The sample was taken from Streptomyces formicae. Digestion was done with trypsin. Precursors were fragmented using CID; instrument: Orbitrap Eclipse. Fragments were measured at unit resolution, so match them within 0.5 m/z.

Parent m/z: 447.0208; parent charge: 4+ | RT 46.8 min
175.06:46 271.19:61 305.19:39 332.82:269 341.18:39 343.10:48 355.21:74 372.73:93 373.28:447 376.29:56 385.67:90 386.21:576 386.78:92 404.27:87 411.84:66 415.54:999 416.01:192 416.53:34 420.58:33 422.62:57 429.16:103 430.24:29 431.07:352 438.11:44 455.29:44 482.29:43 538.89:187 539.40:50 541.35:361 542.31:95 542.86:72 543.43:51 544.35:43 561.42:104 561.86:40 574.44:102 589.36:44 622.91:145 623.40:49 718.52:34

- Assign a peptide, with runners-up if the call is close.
  * [TMTpro]-VHPALSPDGK[TMTpro]R - very high

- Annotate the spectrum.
  y1	175.06
y3^2+	332.82
y6^2+	482.29
y7^2+	538.89
y8^2+	574.44
y9^2+	622.91
y9^3+	415.54
b1	404.27
b2	541.35
b2^2+	271.19
b5^2+	411.84
b8^2+	561.42
a1	376.29
b2 M+1	542.31

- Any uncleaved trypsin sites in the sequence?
  Cleavage was missed after K10, for a total of 1.

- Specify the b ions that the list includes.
  b1, b2, b5 and b8.